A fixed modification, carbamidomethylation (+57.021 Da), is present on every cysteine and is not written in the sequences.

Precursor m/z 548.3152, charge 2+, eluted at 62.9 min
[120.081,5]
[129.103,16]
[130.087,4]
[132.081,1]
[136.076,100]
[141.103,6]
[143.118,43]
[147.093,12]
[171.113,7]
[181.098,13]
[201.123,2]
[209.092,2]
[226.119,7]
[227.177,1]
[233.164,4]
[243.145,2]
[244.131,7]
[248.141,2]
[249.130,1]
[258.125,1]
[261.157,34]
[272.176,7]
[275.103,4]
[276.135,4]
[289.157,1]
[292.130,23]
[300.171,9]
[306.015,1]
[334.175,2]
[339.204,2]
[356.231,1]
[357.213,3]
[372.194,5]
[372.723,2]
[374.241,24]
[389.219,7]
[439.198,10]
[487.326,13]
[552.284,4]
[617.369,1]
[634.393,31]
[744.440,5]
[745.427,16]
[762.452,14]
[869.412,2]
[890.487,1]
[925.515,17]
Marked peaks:
m/z 261.16: y(2) +NK
m/z 374.24: y(3) +L
m/z 487.33: y(4) +L
m/z 634.39: y(5) +F
m/z 762.45: y(6) +Q
m/z 925.52: y(7) +Y
m/z 171.11: b(2) +GL
m/z 334.18: b(3) +Y
m/z 129.10: y(1)-H2O
m/z 130.09: y(1)-NH3
m/z 243.15: y(2)-H2O
m/z 244.13: y(2)-NH3
m/z 356.23: y(3)-H2O
m/z 357.21: y(3)-NH3
m/z 617.37: y(5)-NH3
m/z 745.43: y(6)-NH3
m/z 143.12: a(2)
m/z 227.18: internal LL
m/z 248.14: internal QF-CO
m/z 276.14: internal QF
m/z 292.13: internal YQ
m/z 389.22: internal QFL
m/z 439.20: internal YQF
m/z 552.28: internal LYQF
m/z 120.08: F immonium
m/z 136.08: Y immonium
Best hit: GLYQFLLNK 99%
Calculated monoisotopic mass: 1094.6124 Da | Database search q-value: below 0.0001 | Species: Brucella abortus | Observed mass: 1094.616 Da

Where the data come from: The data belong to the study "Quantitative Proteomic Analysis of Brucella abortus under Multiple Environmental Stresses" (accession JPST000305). The sample material stems from Brucella abortus. The sample: strain: 104-M; material: cells. Proteins were cut into peptides with trypsin. MS instrument: Q Exactive.